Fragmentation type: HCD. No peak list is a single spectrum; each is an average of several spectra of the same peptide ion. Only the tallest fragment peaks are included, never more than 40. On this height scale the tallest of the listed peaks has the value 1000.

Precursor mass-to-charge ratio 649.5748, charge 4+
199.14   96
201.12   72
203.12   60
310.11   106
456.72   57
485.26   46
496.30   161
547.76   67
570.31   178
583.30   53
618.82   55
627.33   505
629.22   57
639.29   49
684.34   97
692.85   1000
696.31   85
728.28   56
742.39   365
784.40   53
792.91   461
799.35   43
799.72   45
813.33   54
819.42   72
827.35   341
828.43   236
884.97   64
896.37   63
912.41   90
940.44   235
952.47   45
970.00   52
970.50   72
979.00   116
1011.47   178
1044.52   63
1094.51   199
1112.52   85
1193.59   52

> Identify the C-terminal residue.
Arginine (R)

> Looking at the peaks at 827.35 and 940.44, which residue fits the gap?
gap=113.09; residue=leucine or isoleucine (L/I); residue mass=113.08

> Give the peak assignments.
496.30 [y4], 485.26 [y8++], 570.31 [y10++ +GL], 627.33 [y11++ +N], 692.85 [y12++ +M], 742.39 [y13++ +V], 792.91 [y14++ +T], 828.43 [y15++ +A], 884.97 [y16++ +L], 979.00 [y18++ +GM], 1044.52 [y19++ +M], 799.72 [y22+++ +GDH], 199.14 [b2 +VV], 639.29 [b6], 696.31 [b7 +G], 827.35 [b8 +M], 940.44 [b9 +L], 1011.47 [b10 +A], 1112.52 [b11 +T], 952.47 [y8-NH3], 618.82 [y11-NH3++], 684.34 [y12-NH3++], 784.40 [y14-NH3++], 819.42 [y15-H2O++], 970.00 [y18-H2O++], 1094.51 [b11-H2O], 547.76 [b11-H2O++], 799.35 [a8], 201.12 [int. TV], 310.11 [int. GDH], 970.50 [y18-H2O++ isotope]

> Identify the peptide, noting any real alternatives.
VVGDHMGMLATVMNGLAMRDALHR (firm, 99%)

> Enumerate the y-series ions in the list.
y4, y8, y10, y11, y12, y13, y14, y15, y16, y18, y19 and y22.

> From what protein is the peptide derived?
Uridylate kinase (pyrH, P0A7E9), residues 74 to 97.

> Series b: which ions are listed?
b2, b6, b7, b8, b9, b10 and b11.